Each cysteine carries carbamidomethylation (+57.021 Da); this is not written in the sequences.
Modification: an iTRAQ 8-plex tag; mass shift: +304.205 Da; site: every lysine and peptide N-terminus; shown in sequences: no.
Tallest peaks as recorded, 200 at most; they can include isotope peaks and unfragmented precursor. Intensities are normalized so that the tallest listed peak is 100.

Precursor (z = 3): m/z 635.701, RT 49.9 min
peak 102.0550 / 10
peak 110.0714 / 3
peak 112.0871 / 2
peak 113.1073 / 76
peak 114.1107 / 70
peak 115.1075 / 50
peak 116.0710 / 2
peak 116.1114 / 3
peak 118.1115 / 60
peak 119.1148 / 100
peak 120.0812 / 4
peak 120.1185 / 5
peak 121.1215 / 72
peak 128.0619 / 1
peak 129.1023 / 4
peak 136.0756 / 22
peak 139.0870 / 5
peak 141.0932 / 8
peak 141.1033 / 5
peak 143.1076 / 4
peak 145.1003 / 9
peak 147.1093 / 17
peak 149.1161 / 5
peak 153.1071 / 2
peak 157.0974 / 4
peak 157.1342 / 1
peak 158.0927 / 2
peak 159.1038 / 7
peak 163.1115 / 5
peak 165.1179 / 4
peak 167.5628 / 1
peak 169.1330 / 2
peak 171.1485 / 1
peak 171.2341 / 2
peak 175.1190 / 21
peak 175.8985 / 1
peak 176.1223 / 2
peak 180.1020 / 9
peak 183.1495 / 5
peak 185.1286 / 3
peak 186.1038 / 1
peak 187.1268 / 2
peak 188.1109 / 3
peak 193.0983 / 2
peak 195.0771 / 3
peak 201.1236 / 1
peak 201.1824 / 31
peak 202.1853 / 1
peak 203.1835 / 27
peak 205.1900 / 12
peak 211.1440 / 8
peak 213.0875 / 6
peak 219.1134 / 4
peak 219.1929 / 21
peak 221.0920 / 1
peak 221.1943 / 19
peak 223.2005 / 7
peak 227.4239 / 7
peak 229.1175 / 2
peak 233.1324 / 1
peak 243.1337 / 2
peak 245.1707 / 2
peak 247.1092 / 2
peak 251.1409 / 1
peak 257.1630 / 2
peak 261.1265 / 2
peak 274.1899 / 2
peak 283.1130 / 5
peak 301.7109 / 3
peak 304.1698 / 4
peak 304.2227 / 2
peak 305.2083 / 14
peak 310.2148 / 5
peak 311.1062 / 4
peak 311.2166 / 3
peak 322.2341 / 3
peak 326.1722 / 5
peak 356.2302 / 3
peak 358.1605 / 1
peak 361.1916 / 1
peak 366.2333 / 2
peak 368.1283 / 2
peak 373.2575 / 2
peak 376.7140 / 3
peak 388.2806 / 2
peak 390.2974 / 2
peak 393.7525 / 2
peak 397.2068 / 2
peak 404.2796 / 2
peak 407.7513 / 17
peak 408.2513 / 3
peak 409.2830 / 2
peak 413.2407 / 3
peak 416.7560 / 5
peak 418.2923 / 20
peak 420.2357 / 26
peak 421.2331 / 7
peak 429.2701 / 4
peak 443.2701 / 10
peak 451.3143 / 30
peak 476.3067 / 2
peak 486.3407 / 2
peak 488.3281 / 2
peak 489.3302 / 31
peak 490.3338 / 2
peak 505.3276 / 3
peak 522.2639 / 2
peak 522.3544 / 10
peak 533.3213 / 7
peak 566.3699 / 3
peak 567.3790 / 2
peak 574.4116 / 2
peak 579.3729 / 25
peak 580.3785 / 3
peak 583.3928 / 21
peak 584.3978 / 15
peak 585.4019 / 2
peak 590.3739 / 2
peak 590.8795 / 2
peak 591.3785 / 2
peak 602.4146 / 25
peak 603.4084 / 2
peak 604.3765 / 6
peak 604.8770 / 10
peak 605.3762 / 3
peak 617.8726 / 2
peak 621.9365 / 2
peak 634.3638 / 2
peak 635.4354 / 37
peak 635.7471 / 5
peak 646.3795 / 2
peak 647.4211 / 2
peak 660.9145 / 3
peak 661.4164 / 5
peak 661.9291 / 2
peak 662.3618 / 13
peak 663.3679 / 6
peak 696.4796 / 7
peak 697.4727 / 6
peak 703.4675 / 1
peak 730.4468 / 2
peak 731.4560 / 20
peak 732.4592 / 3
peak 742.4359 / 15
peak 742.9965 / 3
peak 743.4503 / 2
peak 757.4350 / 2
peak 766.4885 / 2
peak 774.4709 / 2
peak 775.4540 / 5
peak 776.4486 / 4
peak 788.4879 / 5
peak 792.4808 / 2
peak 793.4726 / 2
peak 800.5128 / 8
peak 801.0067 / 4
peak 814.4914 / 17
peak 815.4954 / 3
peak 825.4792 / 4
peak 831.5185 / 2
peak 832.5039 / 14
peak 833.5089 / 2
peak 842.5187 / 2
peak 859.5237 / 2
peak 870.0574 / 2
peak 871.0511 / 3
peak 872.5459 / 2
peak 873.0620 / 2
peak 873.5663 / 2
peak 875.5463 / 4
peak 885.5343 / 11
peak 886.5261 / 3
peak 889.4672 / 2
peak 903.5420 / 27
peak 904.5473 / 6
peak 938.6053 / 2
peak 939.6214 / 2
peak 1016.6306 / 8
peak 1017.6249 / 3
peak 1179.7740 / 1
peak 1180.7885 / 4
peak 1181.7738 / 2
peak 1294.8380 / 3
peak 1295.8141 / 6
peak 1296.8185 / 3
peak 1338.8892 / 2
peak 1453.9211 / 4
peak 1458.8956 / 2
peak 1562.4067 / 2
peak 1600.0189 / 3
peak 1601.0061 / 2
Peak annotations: 451.3143 [y1+], 522.3544 [y2+], 579.3729 [y3+], 742.4359 [y4+], 889.4672 [y5+], 418.2923 [b1+], 489.3302 [b2+], 602.4146 [b3+], 731.4560 [b4+], 832.5039 [b5+], 903.5420 [b6+], 1016.6306 [b7+], 505.3276 [y2-NH3+], 814.4914 [b5-H2O+], 885.5343 [b6-H2O+], 390.2974 [a1+], 875.5463 [a6+], 368.1283 [internal M(ox)YG], 102.0550 [imm. E], 136.0756 [imm. Y], 305.2083 [whole tag], 113.1073 [reporter ion], 114.1107 [reporter ion], 115.1075 [reporter ion], 116.1114 [reporter ion], 118.1115 [reporter ion], 119.1148 [reporter ion], 120.1185 [reporter ion], 121.1215 [reporter ion], 490.3338 [b2+ isotope], 580.3785 [y3+ isotope], 732.4592 [b4+ isotope], 815.4954 [b5-H2O+ isotope], 833.5089 [b5+ isotope], 904.5473 [b6+ isotope], 1017.6249 [b7+ isotope]
Best candidate: LALETALM(ox)YGAK, confident
Molecular formula: C72[13C]14H145N19[15N]2O24S | Theoretical neutral mass: 1904.0902 Da | Intensity explained: 51% | Bonds covered: 11 of 11 | Precursor neutral mass: 1904.081 Da | Order taken from the database: none

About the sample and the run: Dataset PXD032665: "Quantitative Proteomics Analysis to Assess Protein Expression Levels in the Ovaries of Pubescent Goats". Sample from Capra hircus. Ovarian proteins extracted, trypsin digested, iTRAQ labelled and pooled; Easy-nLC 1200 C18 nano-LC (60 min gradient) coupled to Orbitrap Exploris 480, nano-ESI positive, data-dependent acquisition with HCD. Recorded for this sample: strain: Anhui white goat; material: ovary; itraq mix: prepubertal and pubertal ovaries. Proteins were proteolysed with trypsin.